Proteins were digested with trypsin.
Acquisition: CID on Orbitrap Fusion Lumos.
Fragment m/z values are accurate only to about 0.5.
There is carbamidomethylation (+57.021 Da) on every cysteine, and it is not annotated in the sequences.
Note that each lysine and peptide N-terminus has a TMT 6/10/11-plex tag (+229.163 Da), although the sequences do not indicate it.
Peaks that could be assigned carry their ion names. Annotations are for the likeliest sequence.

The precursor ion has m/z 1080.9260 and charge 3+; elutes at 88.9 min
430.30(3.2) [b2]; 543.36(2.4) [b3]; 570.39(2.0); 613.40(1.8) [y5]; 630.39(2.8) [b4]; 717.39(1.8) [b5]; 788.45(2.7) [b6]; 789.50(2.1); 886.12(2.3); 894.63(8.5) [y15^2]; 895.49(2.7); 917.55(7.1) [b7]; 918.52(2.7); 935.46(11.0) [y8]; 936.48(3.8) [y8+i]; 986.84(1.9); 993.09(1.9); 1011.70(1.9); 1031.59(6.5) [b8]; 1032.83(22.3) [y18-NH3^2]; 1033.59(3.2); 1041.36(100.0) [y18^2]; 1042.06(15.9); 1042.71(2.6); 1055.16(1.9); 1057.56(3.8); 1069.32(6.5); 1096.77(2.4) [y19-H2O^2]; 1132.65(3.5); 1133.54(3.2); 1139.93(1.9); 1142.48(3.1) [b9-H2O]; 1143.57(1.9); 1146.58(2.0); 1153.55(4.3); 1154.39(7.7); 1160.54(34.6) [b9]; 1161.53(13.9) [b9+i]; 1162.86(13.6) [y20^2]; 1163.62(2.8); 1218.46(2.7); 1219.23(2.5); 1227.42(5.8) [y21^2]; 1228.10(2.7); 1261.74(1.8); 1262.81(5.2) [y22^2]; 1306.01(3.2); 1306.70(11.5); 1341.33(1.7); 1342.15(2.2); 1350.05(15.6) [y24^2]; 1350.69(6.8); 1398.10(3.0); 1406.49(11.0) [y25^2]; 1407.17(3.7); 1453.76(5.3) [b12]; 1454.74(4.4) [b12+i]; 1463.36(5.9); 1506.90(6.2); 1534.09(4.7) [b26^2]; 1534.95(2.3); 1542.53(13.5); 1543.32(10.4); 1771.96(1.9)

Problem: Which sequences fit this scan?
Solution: SLLSSAENEPPVPLVSNWRPPQPINNR (99%)